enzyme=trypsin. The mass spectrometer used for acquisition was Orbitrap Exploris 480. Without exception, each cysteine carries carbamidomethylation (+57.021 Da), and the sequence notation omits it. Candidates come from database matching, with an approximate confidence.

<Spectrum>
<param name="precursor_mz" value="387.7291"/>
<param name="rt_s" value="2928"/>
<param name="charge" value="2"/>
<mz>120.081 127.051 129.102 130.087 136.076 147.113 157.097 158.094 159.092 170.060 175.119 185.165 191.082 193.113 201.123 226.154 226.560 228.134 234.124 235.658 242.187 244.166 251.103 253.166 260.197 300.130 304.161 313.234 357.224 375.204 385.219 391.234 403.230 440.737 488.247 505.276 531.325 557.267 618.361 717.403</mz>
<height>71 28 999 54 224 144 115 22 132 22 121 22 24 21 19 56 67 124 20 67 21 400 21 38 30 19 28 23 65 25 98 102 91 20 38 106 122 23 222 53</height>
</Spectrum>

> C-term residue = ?
Lysine, written K.

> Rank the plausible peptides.
GVINFPK
Conf.: 99%
Also possible: none close

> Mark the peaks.
147.113 is y1, 244.166 is y2, 391.234 is y3, 505.276 is y4, 618.361 is y5, 157.097 is b2, 130.087 is y1-NH3, 226.154 is y2-H2O, 488.247 is y4-NH3, 129.102 is a2, 242.187 is a3, 228.134 is internal IN, 375.204 is internal INF, 120.081 is imm(F)